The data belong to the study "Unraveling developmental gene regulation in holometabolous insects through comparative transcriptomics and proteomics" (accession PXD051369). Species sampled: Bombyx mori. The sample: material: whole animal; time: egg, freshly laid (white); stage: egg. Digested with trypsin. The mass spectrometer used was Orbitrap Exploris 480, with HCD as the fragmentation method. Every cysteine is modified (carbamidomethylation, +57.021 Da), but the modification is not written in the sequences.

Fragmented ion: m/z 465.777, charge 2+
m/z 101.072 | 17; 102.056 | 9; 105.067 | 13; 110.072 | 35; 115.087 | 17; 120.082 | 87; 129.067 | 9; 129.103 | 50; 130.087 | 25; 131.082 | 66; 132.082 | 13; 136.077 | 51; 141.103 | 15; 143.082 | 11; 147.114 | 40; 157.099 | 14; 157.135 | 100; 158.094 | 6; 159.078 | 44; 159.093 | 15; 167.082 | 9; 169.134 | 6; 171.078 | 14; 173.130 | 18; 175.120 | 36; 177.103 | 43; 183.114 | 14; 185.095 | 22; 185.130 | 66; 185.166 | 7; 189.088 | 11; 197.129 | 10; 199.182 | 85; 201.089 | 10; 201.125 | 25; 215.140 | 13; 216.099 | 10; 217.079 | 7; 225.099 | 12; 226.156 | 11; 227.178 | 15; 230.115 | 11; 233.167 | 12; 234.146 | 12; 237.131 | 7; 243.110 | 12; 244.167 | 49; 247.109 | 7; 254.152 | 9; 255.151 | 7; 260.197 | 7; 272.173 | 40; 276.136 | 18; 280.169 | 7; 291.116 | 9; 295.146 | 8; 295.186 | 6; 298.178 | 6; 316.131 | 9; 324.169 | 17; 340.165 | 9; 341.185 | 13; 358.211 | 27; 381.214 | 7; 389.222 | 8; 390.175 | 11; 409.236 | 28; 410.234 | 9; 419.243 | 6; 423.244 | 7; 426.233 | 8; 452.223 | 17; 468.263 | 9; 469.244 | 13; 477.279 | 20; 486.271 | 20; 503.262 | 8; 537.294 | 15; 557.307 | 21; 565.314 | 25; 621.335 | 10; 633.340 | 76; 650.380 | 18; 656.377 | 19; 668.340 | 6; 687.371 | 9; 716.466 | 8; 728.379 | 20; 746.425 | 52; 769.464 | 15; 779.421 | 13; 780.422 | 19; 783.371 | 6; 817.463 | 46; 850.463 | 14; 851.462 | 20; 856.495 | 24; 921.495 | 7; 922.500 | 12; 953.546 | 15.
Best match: IAIFQNPK
Confidence: 99%
PTMs: none | Formula: C44H71N11O11 | Monoisotopic mass: 929.5335 Da | Explained intensity: 37% | Backbone bonds with an ion: 7 of 7 | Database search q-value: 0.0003 | Measured neutral mass: 929.539 Da | Order not shown by the fragments: none
Fragment matches:
- immonium Q, 101.072
- immonium F, 120.082
- y1-H2O+, 129.103
- y1-NH3+, 130.087
- y1+, 147.114
- a2+, 157.135
- b2+, 185.130
- y2-H2O+, 226.156
- y2+, 244.167
- int QNP, 340.165
- y3-NH3+, 341.185
- y3+, 358.211
- int IFQ, 389.222
- y7++, 409.236
- y4-H2O+, 468.263
- y4-NH3+, 469.244
- y4+, 486.271
- int IFQN, 503.262
- y5+, 633.340
- y6+, 746.425
- y7+, 817.463
Another precursor seems to contribute: SAILSAAELQHPR, 3+, precursor 464.93. Ions: b2+ 159.078, y1+ 175.120, y2+ 272.173, y4+ 537.294, y5+ 650.380, y6+ 779.421, y7+ 850.463, y8+ 921.495